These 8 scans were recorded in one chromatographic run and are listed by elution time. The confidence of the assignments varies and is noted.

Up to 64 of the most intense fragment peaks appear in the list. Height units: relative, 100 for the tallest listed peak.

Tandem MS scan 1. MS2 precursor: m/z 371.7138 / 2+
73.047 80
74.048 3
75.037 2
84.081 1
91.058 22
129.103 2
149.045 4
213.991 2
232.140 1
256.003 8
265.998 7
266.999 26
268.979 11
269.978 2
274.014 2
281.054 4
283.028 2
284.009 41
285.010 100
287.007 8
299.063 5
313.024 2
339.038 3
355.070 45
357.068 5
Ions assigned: none made
Match: none found

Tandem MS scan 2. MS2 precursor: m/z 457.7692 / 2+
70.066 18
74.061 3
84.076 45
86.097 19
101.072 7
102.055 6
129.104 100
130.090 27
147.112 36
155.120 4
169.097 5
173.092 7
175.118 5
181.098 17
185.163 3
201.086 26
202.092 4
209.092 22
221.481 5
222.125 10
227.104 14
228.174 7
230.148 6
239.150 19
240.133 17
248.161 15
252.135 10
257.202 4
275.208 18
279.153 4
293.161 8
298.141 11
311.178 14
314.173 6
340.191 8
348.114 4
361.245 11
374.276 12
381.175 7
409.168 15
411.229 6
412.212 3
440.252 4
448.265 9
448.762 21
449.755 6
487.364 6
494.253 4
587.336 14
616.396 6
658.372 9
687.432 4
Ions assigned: y1 = 147.112; precursor-H2O²⁺ = 448.762; L/I immonium = 86.097; b2-H2O = 239.150; P immonium = 70.066; b2-NH3 = 240.133; y2 = 248.161; y5 = 587.336; int. APE = 298.141; y3 = 361.245; y6 = 658.372; a1 = 101.072; E immonium = 102.055; y2-H2O = 230.148; T immonium = 74.061
Match: QKAPELTK
Match confidence: probable, 85%
Also possible: something else, outside chance, 15%
Species: Streptococcus pneumoniae

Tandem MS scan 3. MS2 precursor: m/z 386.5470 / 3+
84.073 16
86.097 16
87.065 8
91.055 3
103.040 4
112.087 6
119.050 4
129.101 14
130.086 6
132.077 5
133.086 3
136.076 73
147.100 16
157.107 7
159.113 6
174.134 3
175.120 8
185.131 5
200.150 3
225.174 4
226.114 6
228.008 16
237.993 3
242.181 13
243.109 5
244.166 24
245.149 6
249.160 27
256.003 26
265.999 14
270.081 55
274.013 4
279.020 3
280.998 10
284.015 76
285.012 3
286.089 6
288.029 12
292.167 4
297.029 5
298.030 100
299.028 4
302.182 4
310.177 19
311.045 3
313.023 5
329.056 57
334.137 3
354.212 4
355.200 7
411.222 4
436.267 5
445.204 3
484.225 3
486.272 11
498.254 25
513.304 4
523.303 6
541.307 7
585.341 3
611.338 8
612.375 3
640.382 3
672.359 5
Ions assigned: none made
Match: no peptide assigned

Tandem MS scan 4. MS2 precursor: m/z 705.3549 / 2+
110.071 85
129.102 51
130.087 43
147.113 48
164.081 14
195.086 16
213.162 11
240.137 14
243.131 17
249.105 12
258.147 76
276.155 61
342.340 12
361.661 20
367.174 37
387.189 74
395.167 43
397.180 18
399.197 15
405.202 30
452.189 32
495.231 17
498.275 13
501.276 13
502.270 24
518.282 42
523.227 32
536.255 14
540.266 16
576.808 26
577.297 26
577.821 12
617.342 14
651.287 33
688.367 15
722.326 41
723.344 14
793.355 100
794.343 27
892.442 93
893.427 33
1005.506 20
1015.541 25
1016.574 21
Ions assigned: b9 = 793.355; b10 = 892.442; H immonium = 110.071; y2-H2O = 258.147; y3-H2O = 387.189; y2 = 276.155; y1-H2O = 129.102; y1 = 147.113; y1-NH3 = 130.087; b4 = 395.167; y4 = 518.282; b8 = 722.326; a4 = 367.174; b7 = 651.287; b5 = 452.189; b6 = 523.227; y3 = 405.202; y11²⁺ = 576.808; y10 = 1015.541; b11 = 1005.506; b8²⁺ = 361.661; b9²⁺ = 397.180; a6 = 495.231; int. HG = 195.086; y5 = 617.342; int. VI = 213.162
Match: AGEHGAQAAVIEEK
Match confidence: secure, 99%
Species: Streptococcus pneumoniae

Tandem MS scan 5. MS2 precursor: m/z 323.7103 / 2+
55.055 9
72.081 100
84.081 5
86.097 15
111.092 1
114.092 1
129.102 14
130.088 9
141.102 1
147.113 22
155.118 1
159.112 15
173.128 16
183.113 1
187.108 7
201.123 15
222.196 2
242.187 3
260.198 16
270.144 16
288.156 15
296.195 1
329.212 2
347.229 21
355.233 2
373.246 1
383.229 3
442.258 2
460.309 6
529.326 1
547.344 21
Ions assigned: none made
Match: no confident match

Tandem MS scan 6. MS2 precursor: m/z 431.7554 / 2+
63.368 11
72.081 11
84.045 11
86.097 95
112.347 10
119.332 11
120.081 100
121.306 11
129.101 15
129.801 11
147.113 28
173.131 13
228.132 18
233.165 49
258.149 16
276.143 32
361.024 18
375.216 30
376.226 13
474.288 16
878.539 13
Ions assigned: none made
Match: no confident match

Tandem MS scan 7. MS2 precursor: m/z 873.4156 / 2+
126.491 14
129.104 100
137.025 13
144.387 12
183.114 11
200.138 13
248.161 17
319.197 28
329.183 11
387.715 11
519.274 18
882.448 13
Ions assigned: y3 = 319.197; y5 = 519.274; y2 = 248.161; b2 = 200.138; y8 = 882.448; b3 = 329.183; b2-NH3 = 183.114
Match: AKEDGFDTYTVAEATK
Match confidence: probable, 90%
Species: Streptococcus pneumoniae

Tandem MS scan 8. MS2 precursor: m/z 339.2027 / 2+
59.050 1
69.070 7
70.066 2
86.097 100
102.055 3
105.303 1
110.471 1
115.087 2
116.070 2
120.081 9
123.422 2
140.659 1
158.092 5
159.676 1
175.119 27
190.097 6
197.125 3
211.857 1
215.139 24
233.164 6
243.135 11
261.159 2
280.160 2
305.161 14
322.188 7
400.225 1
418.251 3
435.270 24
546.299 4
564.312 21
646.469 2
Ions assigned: none made
Match: unidentified

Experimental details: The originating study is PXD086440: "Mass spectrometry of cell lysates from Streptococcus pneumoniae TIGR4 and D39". The study's record names Streptococcus pneumoniae TIGR4 and Streptococcus pneumoniae D39. Recorded for this sample: strain: D39; genotype: wild type; material: cell lysate; extract: size-exclusion fractions 4-5, >10 kDa, SDS-PAGE band. The protease here was trypsin. Acquired on Q Exactive HF.